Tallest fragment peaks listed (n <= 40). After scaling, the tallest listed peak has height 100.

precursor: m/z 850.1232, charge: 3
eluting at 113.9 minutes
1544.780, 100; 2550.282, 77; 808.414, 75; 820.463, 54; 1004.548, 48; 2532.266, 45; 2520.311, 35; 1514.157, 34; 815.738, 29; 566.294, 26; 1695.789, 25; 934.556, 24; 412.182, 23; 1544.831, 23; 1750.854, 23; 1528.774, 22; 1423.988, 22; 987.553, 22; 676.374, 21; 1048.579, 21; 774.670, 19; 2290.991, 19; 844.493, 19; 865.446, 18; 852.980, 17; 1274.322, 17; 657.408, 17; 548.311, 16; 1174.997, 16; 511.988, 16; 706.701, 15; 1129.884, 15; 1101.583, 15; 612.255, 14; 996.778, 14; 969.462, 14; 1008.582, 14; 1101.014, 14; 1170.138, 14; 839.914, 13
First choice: FSAFIKNPVPAQDEALYQQLLR
Certainty: 0.90
Mods: none
Molecular formula: C118H182N30O33
Bond coverage: 7 of 21
Observed mass: 2547.348 Da
Assignments:
657.408: y5+
820.463: y6+ +Y
1544.831: y13+
1048.579: y18++
566.294: b5+
1004.548: b9+
1544.780: b14+
808.414: b15++ +A
987.553: y8-NH3+
676.374: b6-H2O+
412.182: int PAQD

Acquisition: The sample under study is from Homo sapiens. Conditions of this sample: material: esophageal biopsy. Enzyme: trypsin. Spectra were acquired on timsTOF Pro 2.